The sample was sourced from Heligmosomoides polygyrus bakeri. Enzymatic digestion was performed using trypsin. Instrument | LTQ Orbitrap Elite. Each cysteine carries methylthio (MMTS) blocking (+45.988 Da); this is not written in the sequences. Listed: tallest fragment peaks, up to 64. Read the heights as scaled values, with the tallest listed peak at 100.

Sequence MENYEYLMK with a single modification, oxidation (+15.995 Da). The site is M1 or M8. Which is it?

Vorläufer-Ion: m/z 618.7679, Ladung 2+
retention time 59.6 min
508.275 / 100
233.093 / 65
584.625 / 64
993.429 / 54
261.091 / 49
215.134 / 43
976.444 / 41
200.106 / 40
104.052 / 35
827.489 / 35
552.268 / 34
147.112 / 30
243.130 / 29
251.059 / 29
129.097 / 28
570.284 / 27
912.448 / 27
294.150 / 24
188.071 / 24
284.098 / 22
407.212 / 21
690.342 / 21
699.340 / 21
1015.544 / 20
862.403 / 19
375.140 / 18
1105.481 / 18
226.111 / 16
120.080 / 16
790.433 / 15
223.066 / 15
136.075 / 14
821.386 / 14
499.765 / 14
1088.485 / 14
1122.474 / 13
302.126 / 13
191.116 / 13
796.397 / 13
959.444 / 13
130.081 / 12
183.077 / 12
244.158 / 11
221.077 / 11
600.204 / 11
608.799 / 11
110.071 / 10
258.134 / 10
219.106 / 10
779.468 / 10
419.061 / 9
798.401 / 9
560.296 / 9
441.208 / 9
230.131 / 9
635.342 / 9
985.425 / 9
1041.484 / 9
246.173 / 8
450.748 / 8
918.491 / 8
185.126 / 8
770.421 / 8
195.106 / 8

The modification is placed on M8, which gives MENYEYLM[Oxidation]K. It is M8, and not M1, that fits b2 at 261.091, y2 at 294.150 and y7 at 976.444.

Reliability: 0.99
Labelled peaks:
* 147.11 = y1
* 294.15 = y2
* 699.34 = y5
* 862.40 = y6
* 976.44 = y7
* 1105.48 = y8
* 261.09 = b2
* 375.14 = b3
* 635.34 = y5-CH4SO
* 798.40 = y6-CH4SO
* 912.45 = y7-CH4SO
* 1041.48 = y8-CH4SO
* 233.09 = a2
* 104.05 = M immonium
* 136.08 = Y immonium